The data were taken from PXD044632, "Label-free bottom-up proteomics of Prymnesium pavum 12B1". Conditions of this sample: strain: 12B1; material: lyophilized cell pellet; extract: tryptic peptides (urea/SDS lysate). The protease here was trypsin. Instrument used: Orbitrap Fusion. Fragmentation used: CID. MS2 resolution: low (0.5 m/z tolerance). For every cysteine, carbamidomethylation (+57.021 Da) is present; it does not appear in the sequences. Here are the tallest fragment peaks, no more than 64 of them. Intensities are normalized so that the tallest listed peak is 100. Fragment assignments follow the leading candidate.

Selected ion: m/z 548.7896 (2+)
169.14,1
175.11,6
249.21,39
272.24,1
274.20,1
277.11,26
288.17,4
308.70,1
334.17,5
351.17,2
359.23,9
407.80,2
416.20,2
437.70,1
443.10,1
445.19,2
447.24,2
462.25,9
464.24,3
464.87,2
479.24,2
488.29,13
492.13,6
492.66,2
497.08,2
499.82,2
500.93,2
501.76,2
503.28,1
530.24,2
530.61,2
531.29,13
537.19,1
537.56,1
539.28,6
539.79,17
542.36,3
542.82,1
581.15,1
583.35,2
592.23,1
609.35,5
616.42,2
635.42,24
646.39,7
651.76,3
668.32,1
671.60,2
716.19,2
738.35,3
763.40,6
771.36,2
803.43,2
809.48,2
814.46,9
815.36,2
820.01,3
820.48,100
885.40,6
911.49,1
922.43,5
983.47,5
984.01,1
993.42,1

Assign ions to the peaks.
820.48: y7, 249.21: a2, 277.11: b2, 635.42: y5, 539.79: prec-18^2+, 488.29: y4, 359.23: y3, 462.25: b4, 763.40: y6, 175.11: y1, 922.43: b8, 334.17: b3, 983.47: y8, 609.35: b5, 288.17: y2, 738.35: b6, 803.43: y7-17, 809.48: b7

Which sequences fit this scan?
LYGQFEALR 0.99

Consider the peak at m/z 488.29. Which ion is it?
Assignment for m/z 488.29: y4, i.e. the last 4 residues (EALR), charge 1+.